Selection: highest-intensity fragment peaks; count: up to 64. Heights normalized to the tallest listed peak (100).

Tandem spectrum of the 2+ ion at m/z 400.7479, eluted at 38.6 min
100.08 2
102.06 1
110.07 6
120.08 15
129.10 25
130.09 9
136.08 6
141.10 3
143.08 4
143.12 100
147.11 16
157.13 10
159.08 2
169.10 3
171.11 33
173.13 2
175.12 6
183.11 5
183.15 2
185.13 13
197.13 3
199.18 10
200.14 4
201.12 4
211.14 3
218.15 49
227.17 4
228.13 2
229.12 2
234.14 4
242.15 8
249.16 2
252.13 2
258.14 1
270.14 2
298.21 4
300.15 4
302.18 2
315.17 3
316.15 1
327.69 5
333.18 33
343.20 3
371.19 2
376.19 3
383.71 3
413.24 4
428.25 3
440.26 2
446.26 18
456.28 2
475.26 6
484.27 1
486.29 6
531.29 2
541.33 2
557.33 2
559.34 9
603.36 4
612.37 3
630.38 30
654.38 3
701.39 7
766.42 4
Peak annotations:
- 147.11: y1 +K
- 218.15: y2 +A
- 333.18: y3 +N[Deamidated]
- 446.26: y4 +L
- 559.34: y5 +L
- 630.38: y6 +A
- 171.11: b2 +AV
- 242.15: b3 +A
- 654.38: b7
- 129.10: y1-H2O
- 130.09: y1-NH3
- 200.14: y2-H2O
- 201.12: y2-NH3
- 315.17: y3-H2O
- 316.15: y3-NH3
- 428.25: y4-H2O
- 143.12: a2
- 157.13: internal AL-CO
- 185.13: internal AL
- 199.18: internal LL-CO
- 227.17: internal LL
- 229.12: internal LN[Deamidated]
- 298.21: internal ALL
- 300.15: internal LN[Deamidated]A
- 413.24: internal ALLN[Deamidated]
ID: AVALLN[Deamidated]AK
Match probability: 0.99
Modifications: deamidation on N6 | Mass error: +1.1 ppm | Intensity explained: 74% | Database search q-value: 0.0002 | Measured neutral mass: 799.481 Da

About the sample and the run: Material from Drosophila melanogaster was analysed. Digestion: trypsin. For these measurements the instrument was Q Exactive and fragmentation was done by HCD.